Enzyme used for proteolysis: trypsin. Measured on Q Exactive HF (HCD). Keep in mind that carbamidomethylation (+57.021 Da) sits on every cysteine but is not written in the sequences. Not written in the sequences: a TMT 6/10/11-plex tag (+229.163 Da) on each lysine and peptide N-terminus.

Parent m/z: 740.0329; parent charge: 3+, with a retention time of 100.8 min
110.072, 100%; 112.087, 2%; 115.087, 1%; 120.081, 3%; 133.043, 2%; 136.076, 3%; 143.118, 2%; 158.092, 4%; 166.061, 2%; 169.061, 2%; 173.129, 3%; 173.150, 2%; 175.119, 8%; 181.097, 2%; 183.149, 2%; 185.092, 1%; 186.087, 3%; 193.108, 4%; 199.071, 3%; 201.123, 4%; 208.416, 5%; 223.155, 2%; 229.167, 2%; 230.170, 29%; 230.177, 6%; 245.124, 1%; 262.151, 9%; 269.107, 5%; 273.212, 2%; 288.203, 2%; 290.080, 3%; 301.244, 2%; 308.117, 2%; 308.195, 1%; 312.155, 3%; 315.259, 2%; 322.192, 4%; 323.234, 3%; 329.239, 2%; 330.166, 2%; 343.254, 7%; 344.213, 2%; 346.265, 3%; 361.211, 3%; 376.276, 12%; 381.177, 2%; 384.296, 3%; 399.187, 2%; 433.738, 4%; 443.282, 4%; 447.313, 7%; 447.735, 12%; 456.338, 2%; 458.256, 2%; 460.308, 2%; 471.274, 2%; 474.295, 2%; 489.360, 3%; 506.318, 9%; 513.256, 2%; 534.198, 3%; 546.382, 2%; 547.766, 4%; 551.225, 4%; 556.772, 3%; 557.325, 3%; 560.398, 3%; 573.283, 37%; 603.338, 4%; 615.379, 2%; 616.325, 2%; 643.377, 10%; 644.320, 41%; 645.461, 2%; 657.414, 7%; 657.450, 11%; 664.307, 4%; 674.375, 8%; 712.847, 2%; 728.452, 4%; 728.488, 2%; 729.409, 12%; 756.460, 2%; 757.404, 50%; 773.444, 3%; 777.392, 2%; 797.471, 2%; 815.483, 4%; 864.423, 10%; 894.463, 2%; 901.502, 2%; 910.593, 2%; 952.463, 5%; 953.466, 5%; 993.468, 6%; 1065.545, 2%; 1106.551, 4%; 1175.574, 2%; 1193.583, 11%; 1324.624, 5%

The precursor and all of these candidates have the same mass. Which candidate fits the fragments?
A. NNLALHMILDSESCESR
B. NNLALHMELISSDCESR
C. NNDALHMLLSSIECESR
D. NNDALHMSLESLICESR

D fits best.

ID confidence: high
Annotation: 110.072 [imm H], 757.404 [b5], 644.320 [b4], 573.283 [b3], 230.170 [cleaved tag], 447.735 [b6++], 729.409 [a5], 1193.583 [y10], 864.423 [y7], 262.151 [y2], 175.119 [y1], 993.468 [y8], 1324.624 [y11], 269.107 [internal-HM], 1106.551 [y9], 158.092 [y1-NH3], 547.766 [b8-H2O++], 551.225 [y4], 664.307 [y5], 201.123 [internal-SL], 312.155 [internal-SLE-H2O], 534.198 [y4-NH3], 556.772 [b8++], 290.080 [internal-CE], 173.129 [internal-SL-CO], 777.392 [y6], 344.213 [b1], 330.166 [internal-SLE], 513.256 [b7++], 133.043 [imm C(cam)], 458.256 [b2], 616.325 [a4], 894.463 [b6], 1175.574 [y10-H2O], 112.087 [imm R-NH3], 245.124 [y2-NH3]
Another precursor seems to contribute: MIEAVQNHIGSLNWGYR, charge 3, m/z 739.72; its peaks: 474.295 [b2], 603.338 [b3], 674.375 [b4], 773.444 [b5], 901.502 [b6], 952.463 [y8], 1065.545 [y9]